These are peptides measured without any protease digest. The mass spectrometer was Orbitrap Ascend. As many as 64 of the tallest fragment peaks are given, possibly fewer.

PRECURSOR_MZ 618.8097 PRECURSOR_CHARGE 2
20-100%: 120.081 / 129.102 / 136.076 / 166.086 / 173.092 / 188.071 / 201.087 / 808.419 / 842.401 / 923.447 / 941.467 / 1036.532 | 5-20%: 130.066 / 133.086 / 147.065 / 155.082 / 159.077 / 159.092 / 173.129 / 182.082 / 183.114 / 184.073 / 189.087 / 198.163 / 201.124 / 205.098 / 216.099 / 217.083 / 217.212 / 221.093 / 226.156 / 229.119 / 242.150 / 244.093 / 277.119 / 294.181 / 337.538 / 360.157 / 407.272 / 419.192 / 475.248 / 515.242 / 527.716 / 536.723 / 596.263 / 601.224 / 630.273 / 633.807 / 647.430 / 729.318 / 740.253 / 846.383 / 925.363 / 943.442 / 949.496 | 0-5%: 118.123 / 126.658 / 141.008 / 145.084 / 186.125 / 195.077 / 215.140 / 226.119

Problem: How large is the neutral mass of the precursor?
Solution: The m/z less the proton mass (1.00728), all multiplied by 2, is 1235.605 Da.

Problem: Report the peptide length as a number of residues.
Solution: Its length is 11 residues.

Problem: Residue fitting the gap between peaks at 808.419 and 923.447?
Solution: The difference is 115.028, which corresponds to aspartate (D), residue mass 115.027.

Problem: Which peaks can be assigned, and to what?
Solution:
- y1, 166.086
- y2, 294.181
- y7, 808.419
- y8, 923.447
- y9, 1036.532
- b2, 201.087
- b9, 943.442
- a2, 173.092
- int(LD-CO), 201.124
- int(TN), 216.099
- int(LD), 229.119
- imm. F, 120.081

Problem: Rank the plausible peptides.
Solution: AELDGETNLKF - firm, 99%

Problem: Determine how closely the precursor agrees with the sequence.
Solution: Expected m/z 618.8090; deviation +1.2 ppm.